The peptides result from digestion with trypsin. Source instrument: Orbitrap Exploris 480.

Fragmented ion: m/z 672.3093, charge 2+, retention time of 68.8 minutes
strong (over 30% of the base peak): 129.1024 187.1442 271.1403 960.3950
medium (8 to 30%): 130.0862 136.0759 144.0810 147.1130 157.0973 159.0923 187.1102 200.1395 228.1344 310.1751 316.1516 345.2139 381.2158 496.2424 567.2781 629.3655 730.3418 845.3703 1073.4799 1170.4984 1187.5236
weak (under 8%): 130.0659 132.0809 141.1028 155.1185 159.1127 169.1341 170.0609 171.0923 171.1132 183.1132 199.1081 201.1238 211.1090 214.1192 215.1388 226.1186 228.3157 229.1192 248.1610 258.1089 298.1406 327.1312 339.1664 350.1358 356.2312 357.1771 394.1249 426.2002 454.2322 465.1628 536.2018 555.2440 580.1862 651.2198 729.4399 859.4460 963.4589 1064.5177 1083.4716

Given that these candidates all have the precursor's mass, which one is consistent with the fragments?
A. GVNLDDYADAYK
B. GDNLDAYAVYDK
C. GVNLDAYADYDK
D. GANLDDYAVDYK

A, namely GVNLDDYADAYK. Matching b and y ions: 12 for A, 1 for B, 7 for C and 2 for D.

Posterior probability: 0.99
Marked peaks: 147.1130 -> y1, 310.1751 -> y2, 381.2158 -> y3, 496.2424 -> y4, 567.2781 -> y5, 730.3418 -> y6, 845.3703 -> y7, 960.3950 -> y8, 1073.4799 -> y9, 1187.5236 -> y10, 157.0973 -> b2, 271.1403 -> b3, 130.0862 -> y1-NH3, 1170.4984 -> y10-NH3, 129.1024 -> a2, 200.1395 -> internal-NL-CO, 201.1238 -> internal-LD-CO, 214.1192 -> internal-VN, 228.1344 -> internal-NL, 229.1192 -> internal-LD, 258.1089 -> internal-ADA, 350.1358 -> internal-DYA, 394.1249 -> internal-DDY, 465.1628 -> internal-DDYA, 136.0759 -> Imm-Y